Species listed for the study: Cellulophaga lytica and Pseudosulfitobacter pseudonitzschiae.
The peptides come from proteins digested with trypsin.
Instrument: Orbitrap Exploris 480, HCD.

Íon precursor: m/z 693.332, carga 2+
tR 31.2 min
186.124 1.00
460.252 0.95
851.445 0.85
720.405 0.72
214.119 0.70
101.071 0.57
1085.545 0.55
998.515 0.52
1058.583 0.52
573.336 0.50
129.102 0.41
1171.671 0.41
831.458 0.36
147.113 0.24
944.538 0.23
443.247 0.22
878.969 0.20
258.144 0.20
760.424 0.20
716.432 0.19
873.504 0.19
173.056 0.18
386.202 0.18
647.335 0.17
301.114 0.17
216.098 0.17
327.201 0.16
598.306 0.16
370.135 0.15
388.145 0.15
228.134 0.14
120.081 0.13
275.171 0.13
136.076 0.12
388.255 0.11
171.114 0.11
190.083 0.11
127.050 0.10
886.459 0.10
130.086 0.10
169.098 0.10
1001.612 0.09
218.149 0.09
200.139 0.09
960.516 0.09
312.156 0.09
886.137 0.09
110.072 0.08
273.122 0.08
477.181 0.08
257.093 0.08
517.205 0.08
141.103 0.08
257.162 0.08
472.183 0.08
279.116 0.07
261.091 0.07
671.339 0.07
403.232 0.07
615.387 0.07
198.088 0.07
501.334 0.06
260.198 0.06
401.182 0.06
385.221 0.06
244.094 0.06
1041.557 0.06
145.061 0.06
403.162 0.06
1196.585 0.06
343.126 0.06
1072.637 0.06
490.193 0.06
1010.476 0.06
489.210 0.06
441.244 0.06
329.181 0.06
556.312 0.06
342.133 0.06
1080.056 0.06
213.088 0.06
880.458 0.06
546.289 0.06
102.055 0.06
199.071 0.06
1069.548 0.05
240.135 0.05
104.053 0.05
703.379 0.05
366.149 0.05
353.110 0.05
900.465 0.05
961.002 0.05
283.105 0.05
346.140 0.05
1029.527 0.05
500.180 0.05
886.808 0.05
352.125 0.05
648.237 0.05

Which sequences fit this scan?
{"GDQSFMFIGQQK": "99%"}

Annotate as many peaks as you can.
- imm(Q), 101.071
- imm(M), 104.053
- imm(F), 120.081
- y1-H2O, 129.102
- y1-NH3, 130.086
- a2, 145.061
- y1, 147.113
- b2, 173.056
- y2-H2O, 257.162
- y2-NH3, 258.144
- a3, 273.122
- y2, 275.171
- b3-H2O, 283.105
- b3, 301.114
- internal SFM, 366.149
- b4-H2O, 370.135
- y3-H2O, 385.221
- y3-NH3, 386.202
- b4, 388.145
- y3, 403.232
- y4, 460.252
- b5-H2O, 517.205
- y5-NH3, 556.312
- y5, 573.336
- y10-H2O(2+), 598.306
- y6-NH3, 703.379
- y6, 720.405
- y7, 851.445
- y8, 998.515
- y9, 1085.545
- y10-NH3, 1196.585

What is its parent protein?
Acetyl-coenzyme A carboxylase carboxyl transferase subunit alpha (accA, F0RH11, Cellulophaga lytica), residues 105 to 116.

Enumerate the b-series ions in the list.
b2, b3 and b4.